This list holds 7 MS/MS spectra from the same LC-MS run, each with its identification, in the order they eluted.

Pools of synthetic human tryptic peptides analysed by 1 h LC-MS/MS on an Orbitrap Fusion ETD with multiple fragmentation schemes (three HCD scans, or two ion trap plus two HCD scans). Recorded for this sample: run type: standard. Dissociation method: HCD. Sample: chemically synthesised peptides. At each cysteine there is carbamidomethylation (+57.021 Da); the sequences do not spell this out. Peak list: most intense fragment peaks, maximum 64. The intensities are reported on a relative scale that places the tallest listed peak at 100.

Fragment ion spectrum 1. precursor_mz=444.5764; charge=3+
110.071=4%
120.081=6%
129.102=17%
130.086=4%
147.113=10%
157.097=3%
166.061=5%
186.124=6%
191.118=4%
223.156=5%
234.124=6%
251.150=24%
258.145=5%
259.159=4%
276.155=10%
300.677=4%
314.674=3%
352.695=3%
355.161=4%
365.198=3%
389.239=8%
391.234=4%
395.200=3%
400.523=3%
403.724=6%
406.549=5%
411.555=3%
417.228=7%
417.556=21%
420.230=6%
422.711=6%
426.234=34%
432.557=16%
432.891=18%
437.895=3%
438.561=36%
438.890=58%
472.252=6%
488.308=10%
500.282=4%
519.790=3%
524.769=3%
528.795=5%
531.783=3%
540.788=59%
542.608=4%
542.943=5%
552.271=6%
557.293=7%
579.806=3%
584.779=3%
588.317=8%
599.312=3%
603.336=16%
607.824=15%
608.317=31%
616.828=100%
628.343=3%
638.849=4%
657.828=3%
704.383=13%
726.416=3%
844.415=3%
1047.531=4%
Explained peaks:
| m/z | ion |
|---|---|
| 129.102 | a2 |
| 130.086 | y1-NH3 |
| 147.113 | y1 |
| 157.097 | b2 |
| 186.124 | int GK |
| 258.145 | y2-H2O |
| 276.155 | y2 |
| 314.674 | b6++ |
| 352.695 | y6++ |
| 365.198 | b7++ |
| 389.239 | y3 |
| 411.555 | y11+++ |
| 422.711 | b8++ |
| 472.252 | int KSQQ |
| 488.308 | y4 |
| 500.282 | b5 |
| 579.806 | y10-NH3++ |
| 588.317 | y10++ |
| 603.336 | y5 |
| 607.824 | y11-H2O++ |
| 608.317 | y11-NH3++ |
| 616.828 | y11++ |
| 628.343 | b6 |
| 704.383 | y6 |
| 844.415 | b8 |
| 1047.531 | y9 |
Putative IDs:
1. VGKSQQTDVIEK (confidence 0.99)
Chemical formula: C56H98N16O21
Precursor neutral mass: 1330.707 Da
Residues the ladder does not order: S4-Q5

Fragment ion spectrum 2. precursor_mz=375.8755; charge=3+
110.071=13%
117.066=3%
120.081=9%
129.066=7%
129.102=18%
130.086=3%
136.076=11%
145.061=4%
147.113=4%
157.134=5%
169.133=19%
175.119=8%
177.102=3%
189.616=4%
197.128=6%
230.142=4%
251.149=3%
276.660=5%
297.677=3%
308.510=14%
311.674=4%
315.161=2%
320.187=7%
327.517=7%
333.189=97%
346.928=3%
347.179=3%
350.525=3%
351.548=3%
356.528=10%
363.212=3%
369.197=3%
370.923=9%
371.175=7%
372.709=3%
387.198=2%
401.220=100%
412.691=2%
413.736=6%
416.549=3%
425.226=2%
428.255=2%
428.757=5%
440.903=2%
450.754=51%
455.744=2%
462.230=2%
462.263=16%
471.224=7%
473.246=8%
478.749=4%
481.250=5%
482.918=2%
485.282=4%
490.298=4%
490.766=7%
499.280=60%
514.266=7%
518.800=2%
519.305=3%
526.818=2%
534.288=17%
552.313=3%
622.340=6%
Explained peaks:
| m/z | ion |
|---|---|
| 129.066 | b2 |
| 175.119 | y1 |
| 230.142 | y4++ |
| 333.189 | y10+++ |
| 372.709 | y7++ |
| 401.220 | y8++ |
| 450.754 | y9++ |
| 490.766 | y10-NH3++ |
| 499.280 | y10++ |
| 552.313 | b7 |
Putative IDs:
1. GAPVGAVDRAGR (confidence 0.99)
Chemical formula: C46H80N18O15
Precursor neutral mass: 1124.605 Da
Residues the ladder does not order: G1-A2, A6-V7, R9-G11

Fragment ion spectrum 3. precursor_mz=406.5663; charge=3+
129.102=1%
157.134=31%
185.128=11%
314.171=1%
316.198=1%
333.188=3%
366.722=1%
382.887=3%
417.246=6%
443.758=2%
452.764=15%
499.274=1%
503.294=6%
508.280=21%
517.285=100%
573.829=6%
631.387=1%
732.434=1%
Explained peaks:
| m/z | ion |
|---|---|
| 157.134 | a2 |
| 185.128 | b2 |
| 314.171 | b3 |
| 316.198 | y6++ |
| 333.188 | y3 |
| 366.722 | y7++ |
| 382.887 | y11+++ |
| 417.246 | y8++ |
| 443.758 | y9-H2O++ |
| 452.764 | y9++ |
| 503.294 | y5 |
| 508.280 | y10-H2O++ |
| 517.285 | y10++ |
| 573.829 | y11++ |
| 631.387 | y6 |
| 732.434 | y7 |
Putative IDs:
1. AIEATTKGISAR (confidence 0.99)
Chemical formula: C51H92N16O18
Precursor neutral mass: 1216.677 Da
Residues the ladder does not order: G8-I9, S10-R12

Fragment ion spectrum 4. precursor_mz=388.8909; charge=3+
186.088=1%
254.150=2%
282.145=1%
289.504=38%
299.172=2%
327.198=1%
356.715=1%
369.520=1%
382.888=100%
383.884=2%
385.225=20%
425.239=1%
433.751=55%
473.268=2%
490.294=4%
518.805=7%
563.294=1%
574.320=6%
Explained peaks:
| m/z | ion |
|---|---|
| 186.088 | b2 |
| 282.145 | b3-NH3 |
| 289.504 | y9+++ |
| 299.172 | b3 |
| 327.198 | y10+++ |
| 356.715 | y7++ |
| 382.888 | precursor-H2O+++ |
| 385.225 | y8++ |
| 425.239 | y9-NH3++ |
| 433.751 | y9++ |
| 490.294 | y10++ |
| 518.805 | y11++ |
Putative IDs:
1. QGLPGIRGGPGR (confidence 0.90)
Chemical formula: C49H85N19O14
Precursor neutral mass: 1163.651 Da
Residues the ladder does not order: I6-R12

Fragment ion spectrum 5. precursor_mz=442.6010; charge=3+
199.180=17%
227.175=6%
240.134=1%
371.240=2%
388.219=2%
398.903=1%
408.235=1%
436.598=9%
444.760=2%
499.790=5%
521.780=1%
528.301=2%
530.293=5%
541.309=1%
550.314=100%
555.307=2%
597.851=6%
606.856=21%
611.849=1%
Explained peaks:
| m/z | ion |
|---|---|
| 199.180 | a2 |
| 227.175 | b2 |
| 371.240 | y3 |
| 436.598 | precursor-H2O+++ |
| 499.790 | y9++ |
| 541.309 | y10-H2O++ |
| 550.314 | y10++ |
| 597.851 | y11-H2O++ |
| 606.856 | y11++ |
Putative IDs:
1. LLTARTGIEVPR (confidence 0.90)
Chemical formula: C58H104N18O17
Precursor neutral mass: 1324.781 Da
Residues the ladder does not order: A4-E9, V10-R12

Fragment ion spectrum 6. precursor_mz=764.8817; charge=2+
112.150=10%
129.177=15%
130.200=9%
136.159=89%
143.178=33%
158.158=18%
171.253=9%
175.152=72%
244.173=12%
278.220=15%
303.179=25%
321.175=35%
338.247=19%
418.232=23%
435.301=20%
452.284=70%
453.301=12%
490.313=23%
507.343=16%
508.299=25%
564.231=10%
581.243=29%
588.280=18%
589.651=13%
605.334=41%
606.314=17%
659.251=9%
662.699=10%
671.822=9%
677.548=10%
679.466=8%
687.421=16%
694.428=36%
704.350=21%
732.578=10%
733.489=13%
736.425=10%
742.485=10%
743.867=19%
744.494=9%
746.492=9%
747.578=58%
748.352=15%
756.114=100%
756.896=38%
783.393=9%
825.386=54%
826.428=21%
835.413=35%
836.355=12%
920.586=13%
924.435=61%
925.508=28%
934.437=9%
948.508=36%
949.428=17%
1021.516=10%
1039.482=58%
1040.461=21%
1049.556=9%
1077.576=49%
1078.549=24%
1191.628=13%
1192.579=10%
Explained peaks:
| m/z | ion |
|---|---|
| 564.231 | y4-NH3 |
| 588.280 | b5-NH3 |
| 825.386 | y6 |
| 835.413 | b7 |
| 948.508 | b8 |
| 1039.482 | y8 |
Putative IDs:
1. GLYRDVMLENYR (confidence 0.90)
Chemical formula: C67H105N19O20S
Precursor neutral mass: 1527.749 Da
Residues the ladder does not order: G1-R4, D5-V6, E9-R12

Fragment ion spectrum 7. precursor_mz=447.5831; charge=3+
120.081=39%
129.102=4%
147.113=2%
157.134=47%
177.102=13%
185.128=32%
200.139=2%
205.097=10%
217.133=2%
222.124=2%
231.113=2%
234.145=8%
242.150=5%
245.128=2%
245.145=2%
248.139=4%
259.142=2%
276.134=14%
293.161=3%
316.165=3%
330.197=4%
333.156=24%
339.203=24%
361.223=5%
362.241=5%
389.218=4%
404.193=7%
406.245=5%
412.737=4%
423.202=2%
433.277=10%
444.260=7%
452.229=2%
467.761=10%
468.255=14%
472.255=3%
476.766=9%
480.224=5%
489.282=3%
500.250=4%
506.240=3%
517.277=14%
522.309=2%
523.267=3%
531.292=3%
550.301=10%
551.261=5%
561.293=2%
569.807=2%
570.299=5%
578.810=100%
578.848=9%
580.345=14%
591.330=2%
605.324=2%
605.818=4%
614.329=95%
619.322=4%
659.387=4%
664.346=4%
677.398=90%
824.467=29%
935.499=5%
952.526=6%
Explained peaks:
| m/z | ion |
|---|---|
| 120.081 | imm. F |
| 129.102 | y1-H2O |
| 147.113 | y1 |
| 157.134 | a2 |
| 177.102 | int GF-CO |
| 185.128 | b2 |
| 200.139 | int AK |
| 205.097 | int GF |
| 217.133 | int FP-CO |
| 234.145 | y2 |
| 242.150 | b3 |
| 245.128 | int FP |
| 248.139 | int FQ-CO |
| 276.134 | int FQ |
| 316.165 | int PFA |
| 330.197 | y6-H2O++ |
| 333.156 | int GFQ |
| 339.203 | y6++ |
| 361.223 | a4 |
| 362.241 | y3 |
| 389.218 | b4 |
| 404.193 | int AGFQ |
| 412.737 | y7++ |
| 423.202 | int FQF |
| 433.277 | y4 |
| 444.260 | int PFAK |
| 467.761 | y8-H2O++ |
| 468.255 | y8-NH3++ |
| 476.766 | y8++ |
| 480.224 | int GFQF |
| 489.282 | a5 |
| 500.250 | b5-NH3 |
| 517.277 | b5 |
| 531.292 | int PFAKS |
| 550.301 | y9++ |
| 569.807 | y10-H2O++ |
| 570.299 | y10-NH3++ |
| 578.810 | y10++ |
| 580.345 | y5 |
| 605.324 | y11-H2O++ |
| 605.818 | y11-NH3++ |
| 614.329 | y11++ |
| 659.387 | y6-H2O |
| 664.346 | b6 |
| 677.398 | y6 |
| 824.467 | y7 |
| 935.499 | y8-NH3 |
| 952.526 | y8 |
Putative IDs:
1. LAGFQFPFAKSK (confidence 0.99)
Chemical formula: C66H97N15O15
Precursor neutral mass: 1339.727 Da
Residues the ladder does not order: none